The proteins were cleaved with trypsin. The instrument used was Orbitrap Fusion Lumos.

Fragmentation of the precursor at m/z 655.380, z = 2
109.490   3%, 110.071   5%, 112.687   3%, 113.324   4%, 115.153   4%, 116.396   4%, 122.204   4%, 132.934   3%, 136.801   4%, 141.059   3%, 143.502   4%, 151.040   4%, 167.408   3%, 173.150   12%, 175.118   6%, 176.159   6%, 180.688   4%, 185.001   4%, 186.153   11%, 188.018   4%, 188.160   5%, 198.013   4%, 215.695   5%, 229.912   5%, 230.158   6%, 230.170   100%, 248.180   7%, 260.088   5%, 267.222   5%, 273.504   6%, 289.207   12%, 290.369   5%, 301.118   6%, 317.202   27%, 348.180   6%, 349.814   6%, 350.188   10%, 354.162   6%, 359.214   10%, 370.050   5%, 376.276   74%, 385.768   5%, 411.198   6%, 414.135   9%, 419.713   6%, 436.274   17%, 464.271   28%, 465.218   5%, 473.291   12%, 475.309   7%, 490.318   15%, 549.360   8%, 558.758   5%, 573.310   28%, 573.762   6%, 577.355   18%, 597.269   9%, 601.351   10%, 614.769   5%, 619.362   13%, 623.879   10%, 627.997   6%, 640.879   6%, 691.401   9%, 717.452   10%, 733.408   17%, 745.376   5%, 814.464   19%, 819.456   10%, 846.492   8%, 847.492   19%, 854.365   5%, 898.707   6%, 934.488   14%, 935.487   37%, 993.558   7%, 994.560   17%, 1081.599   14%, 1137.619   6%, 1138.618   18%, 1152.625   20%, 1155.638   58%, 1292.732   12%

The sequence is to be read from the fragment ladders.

The neutral mass is 1308.745 Da for the 2+ precursor at m/z 655.380.

y fragments, read from the C-terminus, starting with one water and one proton (19.018):
y1 376.276: +357.258 = K(+229.16)
y3 619.362: +243.086 = a gap, perhaps D + Q, or E + N, or G + W
y4 733.408: +114.046 = N
y5 846.492: +113.084 = L/I
y6 993.558: +147.066 = F
How far from the last y ion to MH+? 316.19 = S with the terminal +229.16

b series, read from the N-terminus, beginning at a proton (1.007):
b1 317.202: +316.195 = S with the terminal +229.16
b2 464.271: +147.069 = F
b3 577.355: +113.084 = L/I
b4 691.401: +114.046 = N
b5 819.456: +128.055 = Q
b6 934.488: +115.032 = D
From: last b ion; to: whole peptide (MH+ - H2O); difference: 357.25 = K(+229.16)

Spectrum assigned to [TMT6plex]-SFINQDK[TMT6plex] (calc. 1308.744 Da). The masses do not tell L from I, so that choice is not read from the ladders.

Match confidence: near certain, 99%
Explained peaks: 230.170: tag ion; 289.207: a1; 317.202: b1; 376.276: y1; 436.274: a2; 464.271: b2; 473.291: y2-H2O; 549.360: a3; 577.355: b3; 601.351: y3-H2O; 619.362: y3; 691.401: b4; 733.408: y4; 819.456: b5; 846.492: y5; 934.488: b6; 993.558: y6